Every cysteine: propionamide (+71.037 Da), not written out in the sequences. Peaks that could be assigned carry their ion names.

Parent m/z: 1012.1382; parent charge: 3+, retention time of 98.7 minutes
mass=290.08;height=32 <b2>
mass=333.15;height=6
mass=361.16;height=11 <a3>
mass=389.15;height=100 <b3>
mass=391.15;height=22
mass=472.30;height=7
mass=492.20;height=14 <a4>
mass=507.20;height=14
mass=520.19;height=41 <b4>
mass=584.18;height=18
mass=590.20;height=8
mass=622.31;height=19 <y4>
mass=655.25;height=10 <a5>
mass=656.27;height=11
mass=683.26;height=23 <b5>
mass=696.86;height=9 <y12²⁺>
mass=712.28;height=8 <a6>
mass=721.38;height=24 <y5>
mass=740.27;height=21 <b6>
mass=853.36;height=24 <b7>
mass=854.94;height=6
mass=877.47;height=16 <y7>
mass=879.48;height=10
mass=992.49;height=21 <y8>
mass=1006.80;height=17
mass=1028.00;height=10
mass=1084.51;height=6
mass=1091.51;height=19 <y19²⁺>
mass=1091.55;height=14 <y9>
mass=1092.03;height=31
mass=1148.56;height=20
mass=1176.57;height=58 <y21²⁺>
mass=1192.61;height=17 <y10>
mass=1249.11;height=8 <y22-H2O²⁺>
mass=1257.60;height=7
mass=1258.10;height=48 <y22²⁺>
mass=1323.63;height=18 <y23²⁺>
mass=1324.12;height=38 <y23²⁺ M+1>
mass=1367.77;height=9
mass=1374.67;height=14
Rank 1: CDVMYGIEDTQ(deam)DTVSLTVDGVVFHYR (0.75)
Measured neutral mass: 3033.393 Da

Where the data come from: This sample is of Homo sapiens origin. Sample conditions: material: cerebral cortex; clinical group: Alzheimer disease; extract: sarkosyl-insoluble fraction. For digestion, trypsin was used. Instrument for these spectra: timsTOF Pro.